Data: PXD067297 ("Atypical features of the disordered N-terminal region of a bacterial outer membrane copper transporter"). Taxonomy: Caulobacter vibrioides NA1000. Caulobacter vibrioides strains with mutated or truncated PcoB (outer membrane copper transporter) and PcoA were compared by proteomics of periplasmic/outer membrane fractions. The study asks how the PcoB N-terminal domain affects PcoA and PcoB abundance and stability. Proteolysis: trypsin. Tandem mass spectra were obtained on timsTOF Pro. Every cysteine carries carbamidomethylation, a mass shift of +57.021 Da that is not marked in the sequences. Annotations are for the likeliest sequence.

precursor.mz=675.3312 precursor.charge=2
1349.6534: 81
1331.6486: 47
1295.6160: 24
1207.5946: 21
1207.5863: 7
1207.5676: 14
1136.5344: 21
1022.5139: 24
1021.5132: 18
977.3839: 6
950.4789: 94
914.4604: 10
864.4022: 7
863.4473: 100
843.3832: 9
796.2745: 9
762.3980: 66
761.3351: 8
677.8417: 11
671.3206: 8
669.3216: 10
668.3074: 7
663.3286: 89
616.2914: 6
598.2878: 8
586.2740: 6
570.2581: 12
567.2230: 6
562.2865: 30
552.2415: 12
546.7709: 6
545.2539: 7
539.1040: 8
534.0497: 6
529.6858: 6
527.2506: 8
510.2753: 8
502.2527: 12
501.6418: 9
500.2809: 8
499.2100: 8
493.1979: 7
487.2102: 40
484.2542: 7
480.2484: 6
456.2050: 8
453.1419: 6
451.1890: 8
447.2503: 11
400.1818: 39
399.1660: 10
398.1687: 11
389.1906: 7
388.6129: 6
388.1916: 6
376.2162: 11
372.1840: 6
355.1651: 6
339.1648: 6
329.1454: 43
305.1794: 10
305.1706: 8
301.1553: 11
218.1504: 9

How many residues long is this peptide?
Residue count: 15.

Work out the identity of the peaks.
218.1504 y2 +AK | 305.1794 y3 +S | 376.2162 y4 +A | 447.2503 y5 +A | 562.2865 y6 +D | 663.3286 y7 +T | 762.3980 y8 +V | 863.4473 y9 +T | 950.4789 y10 +S | 1021.5132 y11 +A | 1136.5344 y12 +D | 1207.5863 y13 +A | 329.1454 b4 | 400.1818 b5 +A | 487.2102 b6 +S | 545.2539 y6-17 | 502.2527 y11-18^2 | 570.2581 b7-18 | 669.3216 b8-18 | 372.1840 a5 | 1349.6534 p

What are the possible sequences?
{"AAADASTVTDAASAK": "99%"}

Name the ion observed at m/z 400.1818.
The ion observed at m/z 400.1818 is b5. It represents the first 5 residues (AAADA), charge 1+.

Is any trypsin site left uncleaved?
No, none.